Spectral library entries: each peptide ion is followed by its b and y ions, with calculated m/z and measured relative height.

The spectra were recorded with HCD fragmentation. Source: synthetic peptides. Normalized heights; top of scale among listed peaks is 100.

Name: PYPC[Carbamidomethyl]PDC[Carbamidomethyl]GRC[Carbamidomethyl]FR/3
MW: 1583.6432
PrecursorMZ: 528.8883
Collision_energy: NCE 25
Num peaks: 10
175.119 1 y1
261.123 12 b2
428.189 5 y6 2+
482.218 1 y3
518.207 1 b4
534.229 7 y8 2+
614.244 2 y9 2+
662.771 100 y10 2+
744.302 6 y11 2+
855.371 1 y6

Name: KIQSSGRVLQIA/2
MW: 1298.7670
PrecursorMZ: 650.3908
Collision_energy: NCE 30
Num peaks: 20
203.139 10 y2
242.186 15 b2
331.198 4 y3
370.245 9 b3
379.219 3 b7 2+
444.282 1 y4
457.277 2 b4
485.296 9 b9 2+
529.801 3 y10 2+
544.309 1 b5
549.325 78 b10 2+
586.343 1 y11 2+
605.867 46 b11 2+
756.473 9 y7
843.505 15 y8
930.537 56 y9
969.584 18 b9
1058.595 100 y10
1097.643 17 b10
1171.679 36 y11

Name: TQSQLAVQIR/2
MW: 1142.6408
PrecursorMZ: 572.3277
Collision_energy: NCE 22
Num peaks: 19
175.119 7 y1
230.114 69 b2
288.203 6 y2
317.146 9 b3
414.259 1 y7 2+
416.262 18 y3
445.204 8 b4
457.775 3 y8 2+
515.330 18 y4
521.804 4 y9 2+
558.288 12 b5
586.367 39 y5
629.325 6 b6
699.451 24 y6
728.394 6 b7
827.510 15 y7
856.452 2 b8
914.542 100 y8
969.536 3 b9

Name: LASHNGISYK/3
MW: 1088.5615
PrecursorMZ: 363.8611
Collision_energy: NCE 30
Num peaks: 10
147.113 97 y1
185.128 9 b2
310.176 34 y2
397.208 39 y3
409.711 100 y7 2+
453.227 58 y8 2+
488.746 40 y9 2+
567.314 33 y5
580.284 20 b6
681.357 53 y6

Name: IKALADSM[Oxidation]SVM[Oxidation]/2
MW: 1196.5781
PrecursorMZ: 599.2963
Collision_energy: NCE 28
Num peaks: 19
166.053 100 y1
242.186 12 b2
265.122 18 y2
313.223 6 b3
352.154 6 y3
426.307 4 b4
467.239 4 b9 2+
497.345 6 b5
499.189 2 y4
516.773 2 b10 2+
586.221 5 y5
612.372 9 b6
699.404 3 b7
701.248 3 y6
772.285 5 y7
846.439 7 b8
933.471 14 b9
956.406 4 y9
1032.539 19 b10

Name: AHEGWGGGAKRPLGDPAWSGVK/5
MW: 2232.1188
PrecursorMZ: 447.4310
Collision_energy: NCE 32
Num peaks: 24
147.113 53 y1
195.621 2 y4 2+
209.103 69 b2
246.181 12 y2
288.661 6 y5 2+
303.203 27 y3
338.146 20 b3
390.235 91 y4
395.167 9 b4
430.219 5 y8 2+
439.899 3 b13 3+
458.906 13 b14 3+
497.248 100 b15 3+
529.599 20 b16 3+
553.278 14 b17 3+
554.276 3 b11 2+
576.314 48 y5
581.247 7 b5
647.351 6 y6
687.855 6 b14 2+
745.368 46 b15 2+
752.311 5 b8
793.895 4 b16 2+
798.436 4 y16 2+

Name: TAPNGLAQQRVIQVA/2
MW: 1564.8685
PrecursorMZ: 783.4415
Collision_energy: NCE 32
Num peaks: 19
173.092 24 b2
189.123 19 y2
270.145 7 b3
317.182 22 y3
554.293 10 b6
685.436 15 y6
689.383 19 b13 2+
697.399 88 y13 2+
813.494 29 y7
941.553 51 y8
1012.590 100 y9
1037.549 11 b10
1125.674 19 y10
1136.617 11 b11
1182.695 52 y11
1249.701 23 b12
1296.738 23 y12
1377.760 8 b13
1393.791 29 y13

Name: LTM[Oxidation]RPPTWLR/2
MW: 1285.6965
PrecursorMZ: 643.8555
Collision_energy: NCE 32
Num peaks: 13
175.119 91 y1
215.139 17 b2
288.203 5 y2
463.272 7 y7 2+
474.282 4 y3
500.258 6 b8 2+
518.276 15 b4
556.800 5 b9 2+
587.313 4 y9 2+
672.383 8 y5
769.436 100 y6
999.508 4 b8
1112.592 12 b9

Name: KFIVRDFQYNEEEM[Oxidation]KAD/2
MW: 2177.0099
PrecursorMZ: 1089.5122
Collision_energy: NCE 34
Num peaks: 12
333.177 100 y3
389.255 32 b3
480.212 24 y4
488.323 17 b4
644.424 36 b5
656.346 36 b10 2+
720.867 46 b11 2+
759.451 63 b6
785.388 23 b12 2+
906.520 36 b7
1025.465 23 y16 2+
1034.578 52 b8

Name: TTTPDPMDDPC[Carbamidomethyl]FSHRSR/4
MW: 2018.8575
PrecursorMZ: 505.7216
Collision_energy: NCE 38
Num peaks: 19
175.119 6 y1
203.103 7 b2
262.151 4 y2
304.150 1 b3
321.675 1 y5 2+
349.503 4 y8 3+
395.209 6 y6 2+
475.225 11 y7 2+
502.219 1 y12 3+
516.230 7 b5
523.751 100 y8 2+
581.265 8 y9 2+
613.283 3 b6
638.778 9 y10 2+
642.343 1 y5
704.298 4 y11 2+
752.825 6 y12 2+
789.411 1 y6
810.338 1 y13 2+

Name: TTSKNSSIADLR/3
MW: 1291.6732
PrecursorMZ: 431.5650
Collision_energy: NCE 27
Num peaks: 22
203.103 17 b2
237.637 3 y4 2+
266.640 1 b5 2+
288.203 100 y2
294.179 4 y5 2+
310.156 1 b6 2+
353.672 4 b7 2+
403.230 26 y3
418.230 1 b4
474.267 85 y4
502.280 4 y9 2+
503.246 1 b10 2+
532.273 3 b5
545.796 25 y10 2+
587.351 33 y5
596.320 13 y11 2+
619.305 3 b6
674.383 8 y6
706.337 23 b7
761.415 9 y7
819.421 2 b8
875.458 19 y8

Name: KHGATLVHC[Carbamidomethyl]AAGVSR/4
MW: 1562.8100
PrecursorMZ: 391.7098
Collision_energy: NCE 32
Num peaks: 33
133.584 2 b2 2+
162.095 1 b3 2+
175.119 20 y1
181.113 2 y3 2+
197.614 2 b4 2+
248.137 1 b5 2+
262.151 81 y2
266.161 7 b2
282.164 3 b8 3+
323.183 3 b3
335.508 8 b9 3+
354.214 1 b7 2+
359.187 3 b10 3+
361.219 18 y3
394.220 4 b4
418.241 100 y4
422.743 21 b8 2+
429.206 23 y8 2+
478.740 6 y9 2+
479.246 4 y14 3+
489.278 30 y5
495.267 4 b5
502.758 17 b9 2+
535.282 2 y10 2+
538.277 11 b10 2+
560.315 19 y6
573.795 3 b11 2+
602.306 3 b12 2+
608.352 6 b6
707.420 14 b7
720.346 29 y7
844.479 4 b8
857.405 6 y8

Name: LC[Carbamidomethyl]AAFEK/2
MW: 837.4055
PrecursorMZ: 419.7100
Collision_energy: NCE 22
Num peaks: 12
147.113 5 y1
274.122 36 b2
276.155 4 y2
345.159 5 b3
363.168 13 y6 2+
416.196 2 b4
423.224 6 y3
494.261 13 y4
563.265 1 b5
565.298 100 y5
692.307 1 b6
725.329 66 y6

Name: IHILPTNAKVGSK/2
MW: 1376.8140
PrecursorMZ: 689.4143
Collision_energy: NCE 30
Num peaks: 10
147.113 6 y1
251.150 100 b2
291.166 5 y3
364.234 87 b3
390.235 4 y4
477.318 21 b4
632.872 22 y12 2+
901.510 82 y9
1014.594 48 y10
1127.678 50 y11